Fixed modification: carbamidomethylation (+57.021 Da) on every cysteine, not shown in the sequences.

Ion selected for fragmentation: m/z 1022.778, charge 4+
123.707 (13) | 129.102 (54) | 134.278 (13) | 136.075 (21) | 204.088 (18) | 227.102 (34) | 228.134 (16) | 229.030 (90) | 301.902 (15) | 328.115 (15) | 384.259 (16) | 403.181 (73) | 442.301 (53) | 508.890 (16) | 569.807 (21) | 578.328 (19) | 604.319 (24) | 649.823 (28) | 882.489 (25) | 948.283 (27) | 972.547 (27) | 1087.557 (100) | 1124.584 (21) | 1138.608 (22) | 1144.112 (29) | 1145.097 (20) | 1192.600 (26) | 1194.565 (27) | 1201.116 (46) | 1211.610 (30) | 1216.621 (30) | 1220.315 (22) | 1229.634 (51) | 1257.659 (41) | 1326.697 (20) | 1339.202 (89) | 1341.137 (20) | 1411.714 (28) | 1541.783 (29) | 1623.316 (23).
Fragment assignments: y4 = 403.181, y19²⁺ = 1087.557, y21²⁺ = 1201.116, y22²⁺ = 1257.659, y23²⁺ = 1339.202, b4 = 442.301, b8 = 882.489, b11 = 1138.608, b11²⁺ = 569.807, b12²⁺ = 649.823, b13 = 1411.714, y21-NH3²⁺ = 1192.600, internal PE = 227.102, internal LN = 228.134, internal PDD = 328.115, Y immonium = 136.075
Shortlist:
1) KLTVPDDIAANCIYLNIPNKGHVLLHRTPEEYPESA, probability 0.90
Mods: only the fixed ones
Molecular formula: C182H287N49O56S
Calculated monoisotopic mass: 4087.0837 Da
Explained intensity: 49%
Bond coverage: 9 of 35
Organism: Homo sapiens
Neutral mass: 4087.083 Da
Order not shown by the fragments: K1-V4, P5-I8, A9-N11, N16-I17, P18-Y32, P33-A36

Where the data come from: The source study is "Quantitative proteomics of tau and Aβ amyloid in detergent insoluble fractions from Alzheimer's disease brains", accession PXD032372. Taxon: Homo sapiens. Experimental condition: material: frontal cortex; clinical group: Alzheimer's disease. Proteolysis was carried out with Lys-N. The instrument in this experiment was Orbitrap Eclipse; ions were fragmented by HCD.